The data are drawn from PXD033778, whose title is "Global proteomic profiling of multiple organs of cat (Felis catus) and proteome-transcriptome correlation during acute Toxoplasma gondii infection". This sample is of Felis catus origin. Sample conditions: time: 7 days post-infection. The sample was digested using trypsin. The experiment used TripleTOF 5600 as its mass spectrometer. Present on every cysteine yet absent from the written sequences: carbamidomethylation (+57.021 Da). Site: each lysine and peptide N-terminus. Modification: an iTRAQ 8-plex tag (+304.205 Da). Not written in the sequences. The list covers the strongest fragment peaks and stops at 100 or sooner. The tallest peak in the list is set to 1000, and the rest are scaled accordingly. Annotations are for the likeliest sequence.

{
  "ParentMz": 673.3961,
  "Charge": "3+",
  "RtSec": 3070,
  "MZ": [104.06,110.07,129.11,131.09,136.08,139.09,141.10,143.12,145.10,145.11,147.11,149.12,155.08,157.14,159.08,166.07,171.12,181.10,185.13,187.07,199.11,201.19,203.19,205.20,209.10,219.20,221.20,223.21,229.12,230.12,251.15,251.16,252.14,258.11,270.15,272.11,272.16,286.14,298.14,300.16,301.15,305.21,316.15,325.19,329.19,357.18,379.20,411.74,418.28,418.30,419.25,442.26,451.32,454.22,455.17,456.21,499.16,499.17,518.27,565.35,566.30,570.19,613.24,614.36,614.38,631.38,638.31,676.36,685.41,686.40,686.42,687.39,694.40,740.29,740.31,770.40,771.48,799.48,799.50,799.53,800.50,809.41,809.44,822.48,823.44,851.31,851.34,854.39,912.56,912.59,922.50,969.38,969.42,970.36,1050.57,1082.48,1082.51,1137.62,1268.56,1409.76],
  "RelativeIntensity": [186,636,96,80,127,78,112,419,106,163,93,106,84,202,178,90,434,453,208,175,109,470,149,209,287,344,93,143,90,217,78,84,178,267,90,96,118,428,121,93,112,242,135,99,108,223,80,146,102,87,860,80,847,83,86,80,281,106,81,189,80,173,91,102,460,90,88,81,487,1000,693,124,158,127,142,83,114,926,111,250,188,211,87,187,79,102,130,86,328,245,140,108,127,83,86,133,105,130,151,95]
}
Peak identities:
419.25,b1
451.32,y1
686.42,b4
912.59,b6
305.21,cleaved tag
565.35,y2
800.50,y12++
694.40,y3
922.50,y5
799.50,b5
809.44,y4
Potential peptides:
* NPLGLIIALDENK (90%)
Mods: only the fixed ones | Molecular formula: C77[13C]14H156N22[15N]2O26 | Theoretical neutral mass: 2017.2033 Da | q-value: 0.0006 | Protein match: P-type domain-containing protein (MGAM, A0ABI7Z024) | Organism: Felis catus | Observed mass: 2017.166 Da | Order not fixed by the main ion series: P2-G4, I7-A8